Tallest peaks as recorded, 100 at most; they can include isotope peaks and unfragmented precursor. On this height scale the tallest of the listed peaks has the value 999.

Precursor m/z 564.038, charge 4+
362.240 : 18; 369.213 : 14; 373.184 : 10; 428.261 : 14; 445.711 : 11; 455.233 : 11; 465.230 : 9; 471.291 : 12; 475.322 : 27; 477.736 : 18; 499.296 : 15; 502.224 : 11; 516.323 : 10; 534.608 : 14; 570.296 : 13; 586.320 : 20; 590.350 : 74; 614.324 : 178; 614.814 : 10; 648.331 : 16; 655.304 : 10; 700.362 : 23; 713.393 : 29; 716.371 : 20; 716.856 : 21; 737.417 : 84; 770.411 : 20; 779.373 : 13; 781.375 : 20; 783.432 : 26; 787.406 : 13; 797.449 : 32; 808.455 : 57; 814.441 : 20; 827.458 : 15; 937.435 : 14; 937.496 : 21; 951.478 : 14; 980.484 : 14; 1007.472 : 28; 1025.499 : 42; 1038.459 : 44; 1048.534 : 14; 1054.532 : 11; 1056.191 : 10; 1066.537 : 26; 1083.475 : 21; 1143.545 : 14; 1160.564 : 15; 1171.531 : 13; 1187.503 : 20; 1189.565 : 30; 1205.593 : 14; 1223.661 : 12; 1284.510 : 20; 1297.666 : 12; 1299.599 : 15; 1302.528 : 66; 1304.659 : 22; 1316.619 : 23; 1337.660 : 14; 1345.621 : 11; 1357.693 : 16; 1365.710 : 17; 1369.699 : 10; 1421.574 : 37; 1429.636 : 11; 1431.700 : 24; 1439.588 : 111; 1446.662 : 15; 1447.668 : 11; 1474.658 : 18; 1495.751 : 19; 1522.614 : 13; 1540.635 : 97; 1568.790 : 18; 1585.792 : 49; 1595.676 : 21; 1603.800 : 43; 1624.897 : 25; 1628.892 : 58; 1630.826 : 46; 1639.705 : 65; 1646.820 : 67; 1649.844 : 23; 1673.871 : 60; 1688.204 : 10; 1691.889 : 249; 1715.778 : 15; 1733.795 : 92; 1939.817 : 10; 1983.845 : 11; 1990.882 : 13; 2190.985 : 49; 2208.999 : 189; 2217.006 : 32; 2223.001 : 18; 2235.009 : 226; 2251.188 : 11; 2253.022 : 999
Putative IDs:
1. KQTIDNS(-h2o)QGAYQEAFDISKK: doubtful
Precursor neutral mass: 2252.123 Da
Assigned peaks:
  362.240 y3
  369.213 y6^2
  471.291 b4
  475.322 y4
  477.736 b9^2
  586.320 b5
  590.350 y5
  614.814 y10^2
  700.362 b6
  737.417 y6
  808.455 y7
  937.435 b9-NH3
  937.496 y8
  1025.499 b10
  1048.534 y9-NH3
  1171.531 b11-NH3
  1299.599 b12-NH3
  1316.619 b12

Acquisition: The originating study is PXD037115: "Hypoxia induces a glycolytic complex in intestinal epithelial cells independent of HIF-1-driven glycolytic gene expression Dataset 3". The sample was obtained from Homo sapiens. Recorded for this sample: strain: Caco-2; material: cells. Proteolytic enzyme: trypsin. Acquisition instrument: Q Exactive. Fragment peaks have been charge-reduced to 1+ wherever their charge could be determined.